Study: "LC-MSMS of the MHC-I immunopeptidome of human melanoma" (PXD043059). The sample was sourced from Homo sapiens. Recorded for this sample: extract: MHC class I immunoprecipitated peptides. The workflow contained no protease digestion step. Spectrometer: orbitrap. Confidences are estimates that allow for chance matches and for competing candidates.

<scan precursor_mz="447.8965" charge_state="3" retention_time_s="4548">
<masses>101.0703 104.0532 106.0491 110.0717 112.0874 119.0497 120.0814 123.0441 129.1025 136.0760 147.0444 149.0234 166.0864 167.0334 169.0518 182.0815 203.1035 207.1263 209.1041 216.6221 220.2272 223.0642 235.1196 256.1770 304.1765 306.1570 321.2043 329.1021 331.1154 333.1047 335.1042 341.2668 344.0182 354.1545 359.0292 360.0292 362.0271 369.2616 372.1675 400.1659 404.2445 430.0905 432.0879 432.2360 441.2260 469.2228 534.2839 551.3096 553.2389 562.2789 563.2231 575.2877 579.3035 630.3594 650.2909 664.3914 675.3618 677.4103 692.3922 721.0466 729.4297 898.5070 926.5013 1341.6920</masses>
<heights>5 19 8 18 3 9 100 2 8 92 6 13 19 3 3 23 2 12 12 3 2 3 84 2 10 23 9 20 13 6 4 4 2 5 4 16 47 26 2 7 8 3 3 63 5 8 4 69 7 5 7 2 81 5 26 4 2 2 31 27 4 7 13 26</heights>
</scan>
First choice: RFQFLPHAYY (prob. 99%)
Cleavages seen: 7 of 9; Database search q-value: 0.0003; Protein: DNA-directed RNA polymerase I subunit RPA1 (POLR1A, O95602); Species: Homo sapiens; Measured neutral mass: 1340.668 Da
Explained peaks: y1 182.0815, y4 553.2389, y5 650.2909, b2 304.1765, b3 432.2360, b3++ 216.6221, b4 579.3035, b5 692.3922, b7 926.5013, b4-NH3 562.2789, b5-NH3 675.3618, a3 404.2445, a4 551.3096, a5 664.3914, a7 898.5070, PH-CO internal 207.1263, HA internal 209.1041, PH internal 235.1196, PHA internal 306.1570, HAY internal 372.1675, PHAY internal 469.2228, imm(Q) 101.0703, imm(H) 110.0717, imm(R-NH3) 112.0874, imm(F) 120.0814, imm(Y) 136.0760